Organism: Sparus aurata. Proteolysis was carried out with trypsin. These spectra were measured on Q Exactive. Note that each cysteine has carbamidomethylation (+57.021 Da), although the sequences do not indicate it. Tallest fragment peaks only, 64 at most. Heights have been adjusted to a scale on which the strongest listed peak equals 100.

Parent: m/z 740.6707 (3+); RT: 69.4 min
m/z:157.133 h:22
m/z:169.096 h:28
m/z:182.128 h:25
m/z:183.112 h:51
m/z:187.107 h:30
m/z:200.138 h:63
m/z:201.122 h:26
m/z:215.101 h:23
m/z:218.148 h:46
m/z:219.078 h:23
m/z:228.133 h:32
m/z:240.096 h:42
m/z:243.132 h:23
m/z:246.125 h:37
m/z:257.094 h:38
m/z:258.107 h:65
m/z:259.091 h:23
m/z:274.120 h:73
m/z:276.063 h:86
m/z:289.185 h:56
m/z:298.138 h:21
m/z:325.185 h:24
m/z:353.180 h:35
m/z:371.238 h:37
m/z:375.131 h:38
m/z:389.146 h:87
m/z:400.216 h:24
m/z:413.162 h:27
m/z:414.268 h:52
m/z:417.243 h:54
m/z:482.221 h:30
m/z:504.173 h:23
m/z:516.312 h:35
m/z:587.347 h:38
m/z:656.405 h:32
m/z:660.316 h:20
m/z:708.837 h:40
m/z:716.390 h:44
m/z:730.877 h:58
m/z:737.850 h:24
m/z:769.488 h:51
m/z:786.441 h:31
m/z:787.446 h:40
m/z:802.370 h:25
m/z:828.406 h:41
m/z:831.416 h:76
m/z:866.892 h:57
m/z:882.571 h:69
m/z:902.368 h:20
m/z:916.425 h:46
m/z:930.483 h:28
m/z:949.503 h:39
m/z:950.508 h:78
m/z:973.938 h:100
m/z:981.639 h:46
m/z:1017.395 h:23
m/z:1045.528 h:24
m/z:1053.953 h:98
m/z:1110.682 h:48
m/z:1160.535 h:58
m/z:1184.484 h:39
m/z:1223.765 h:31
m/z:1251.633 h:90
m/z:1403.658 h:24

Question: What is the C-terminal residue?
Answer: Lysine, i.e. K.

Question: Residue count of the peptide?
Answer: Residue count: 20.

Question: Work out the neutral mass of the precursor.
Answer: The value is 2218.990 Da, the product of (m/z − 1.00728) and 3.

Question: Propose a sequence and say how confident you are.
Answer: ICDVEEADKDDVDEAVQAAK, 99%

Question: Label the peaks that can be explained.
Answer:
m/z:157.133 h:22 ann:?
m/z:169.096 h:28 ann:?
m/z:182.128 h:25 ann:?
m/z:183.112 h:51 ann:?
m/z:187.107 h:30 ann:int(DV-CO)
m/z:200.138 h:63 ann:y2-H2O
m/z:201.122 h:26 ann:y2-NH3
m/z:215.101 h:23 ann:int(DV)
m/z:218.148 h:46 ann:y2
m/z:219.078 h:23 ann:?
m/z:228.133 h:32 ann:int(VQ)
m/z:240.096 h:42 ann:?
m/z:243.132 h:23 ann:?
m/z:246.125 h:37 ann:a2
m/z:257.094 h:38 ann:?
m/z:258.107 h:65 ann:?
m/z:259.091 h:23 ann:int(EE)
m/z:274.120 h:73 ann:b2
m/z:276.063 h:86 ann:int(CD)
m/z:289.185 h:56 ann:y3
m/z:298.138 h:21 ann:?
m/z:325.185 h:24 ann:?
m/z:353.180 h:35 ann:?
m/z:371.238 h:37 ann:?
m/z:375.131 h:38 ann:int(CDV)
m/z:389.146 h:87 ann:b3
m/z:400.216 h:24 ann:y4-NH3
m/z:413.162 h:27 ann:?
m/z:414.268 h:52 ann:?
m/z:417.243 h:54 ann:y4
m/z:482.221 h:30 ann:?
m/z:504.173 h:23 ann:int(CDVE)
m/z:516.312 h:35 ann:y5
m/z:587.347 h:38 ann:y6
m/z:656.405 h:32 ann:?
m/z:660.316 h:20 ann:?
m/z:708.837 h:40 ann:?
m/z:716.390 h:44 ann:y7
m/z:730.877 h:58 ann:?
m/z:737.850 h:24 ann:y14(2+)
m/z:769.488 h:51 ann:?
m/z:786.441 h:31 ann:?
m/z:787.446 h:40 ann:?
m/z:802.370 h:25 ann:y15(2+)
m/z:828.406 h:41 ann:?
m/z:831.416 h:76 ann:y8
m/z:866.892 h:57 ann:y16(2+)
m/z:882.571 h:69 ann:?
m/z:902.368 h:20 ann:?
m/z:916.425 h:46 ann:y17(2+)
m/z:930.483 h:28 ann:y9
m/z:949.503 h:39 ann:?
m/z:950.508 h:78 ann:?
m/z:973.938 h:100 ann:y18(2+)
m/z:981.639 h:46 ann:?
m/z:1017.395 h:23 ann:?
m/z:1045.528 h:24 ann:?
m/z:1053.953 h:98 ann:y19(2+)
m/z:1110.682 h:48 ann:?
m/z:1160.535 h:58 ann:y11
m/z:1184.484 h:39 ann:?
m/z:1223.765 h:31 ann:?
m/z:1251.633 h:90 ann:?
m/z:1403.658 h:24 ann:y13

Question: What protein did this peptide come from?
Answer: Aldehyde dehydrogenase 1 family, member A3 (ALDH1A3, A0A671V356), residues 72 to 91.

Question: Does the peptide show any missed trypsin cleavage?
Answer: Yes, 1; the enzyme did not cut after K9.

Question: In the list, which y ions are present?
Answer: y2, y3, y4, y5, y6, y7, y8, y9, y11, y13, y14, y15, y16, y17, y18 and y19.